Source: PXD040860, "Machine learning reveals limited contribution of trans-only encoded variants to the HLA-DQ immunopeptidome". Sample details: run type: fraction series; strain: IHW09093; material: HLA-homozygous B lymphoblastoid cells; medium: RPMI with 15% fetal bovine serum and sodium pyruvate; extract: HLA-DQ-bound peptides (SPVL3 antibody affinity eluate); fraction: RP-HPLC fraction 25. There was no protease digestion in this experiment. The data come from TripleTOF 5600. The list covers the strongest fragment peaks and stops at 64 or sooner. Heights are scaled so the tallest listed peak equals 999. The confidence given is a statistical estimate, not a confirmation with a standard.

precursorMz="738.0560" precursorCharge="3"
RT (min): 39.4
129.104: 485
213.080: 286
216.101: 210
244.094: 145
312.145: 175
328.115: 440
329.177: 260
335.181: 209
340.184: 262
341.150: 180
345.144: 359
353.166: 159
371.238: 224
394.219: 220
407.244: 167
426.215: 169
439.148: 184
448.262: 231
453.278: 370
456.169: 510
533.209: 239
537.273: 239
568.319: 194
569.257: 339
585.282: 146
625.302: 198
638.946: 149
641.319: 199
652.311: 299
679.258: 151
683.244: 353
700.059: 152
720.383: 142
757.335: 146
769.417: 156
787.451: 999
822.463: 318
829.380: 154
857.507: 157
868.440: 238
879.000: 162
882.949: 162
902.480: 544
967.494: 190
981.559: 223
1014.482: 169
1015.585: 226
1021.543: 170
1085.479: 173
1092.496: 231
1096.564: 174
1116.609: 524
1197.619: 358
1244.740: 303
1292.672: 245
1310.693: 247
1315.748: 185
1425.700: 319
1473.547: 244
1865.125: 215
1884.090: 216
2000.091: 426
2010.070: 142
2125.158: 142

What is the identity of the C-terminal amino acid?
The residue is methionine (M).

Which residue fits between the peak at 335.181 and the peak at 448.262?
A gap of 113.081 fits leucine or isoleucine (L/I), residue mass 113.084.

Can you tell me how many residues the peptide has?
20 residues in total.

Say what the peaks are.
y(3)	335.181
y(4)	448.262
y(7)	787.451
y(7)^2	394.219
y(8)	902.480
y(10)	1116.609
y(12)	1315.748
y(15)^2	822.463
y(16)^2	879.000
y(18)	2000.091
b(3)	328.115
b(4)	456.169
b(5)	569.257
b(10)	1096.564
b(11)	1197.619
b(12)	1310.693
b(13)	1425.700
b(16)^2	882.949
y(7)-H2O	769.417
b(4)-NH3	439.148
b(12)-H2O	1292.672
int. TN	216.101
int. DQ	244.094
int. PDQ	341.150

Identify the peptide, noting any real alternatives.
1. DPDQITNIAKTIDPELLGKM - 99%

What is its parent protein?
N-acetylglucosamine-6-sulfatase (GNS, P15586), residues 484 to 503.

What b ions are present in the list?
b3, b4, b5, b10, b11, b12, b13 and b16.